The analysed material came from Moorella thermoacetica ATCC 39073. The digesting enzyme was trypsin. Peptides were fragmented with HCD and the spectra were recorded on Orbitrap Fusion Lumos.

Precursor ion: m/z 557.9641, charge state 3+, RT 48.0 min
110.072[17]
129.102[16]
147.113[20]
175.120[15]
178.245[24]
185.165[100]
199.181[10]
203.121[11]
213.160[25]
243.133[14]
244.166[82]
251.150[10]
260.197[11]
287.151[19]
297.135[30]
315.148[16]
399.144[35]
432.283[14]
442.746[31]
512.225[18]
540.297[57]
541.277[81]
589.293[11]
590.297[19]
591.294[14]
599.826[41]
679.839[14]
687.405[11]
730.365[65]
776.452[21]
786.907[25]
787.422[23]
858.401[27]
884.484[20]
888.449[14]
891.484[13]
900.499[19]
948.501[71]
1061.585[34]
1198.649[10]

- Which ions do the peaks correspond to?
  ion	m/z
immonium H	110.072
y1-H2O	129.102
y1	147.113
a2	185.165
b2	213.160
internal-HL	251.150
y2	260.197
internal-TC[Carbamidomethyl]H	399.144
y4	432.283
y12^2+	599.826
y13^2+	679.839
y14^2+	730.365
y8	776.452
y15^2+	786.907
y9	891.484
y10	948.501
y11	1061.585
y12	1198.649

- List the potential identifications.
  VITC[Carbamidomethyl]HLGN[Deamidated]GSSITAIK
Conf.: firm, 99%

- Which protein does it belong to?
  Acetate kinase (ackA, Q2RJY3), residues 203 to 218; the same sequence is also encoded elsewhere (other genes: 1).

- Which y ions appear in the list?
  y1, y2, y4, y8, y9, y10, y11, y12, y13, y14 and y15.

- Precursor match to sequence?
  The m/z should be 557.9627 in theory, so the error is +2.6 ppm.

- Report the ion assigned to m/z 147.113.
  That peak, m/z 147.113, is y1: the last residue (K), charge 1+.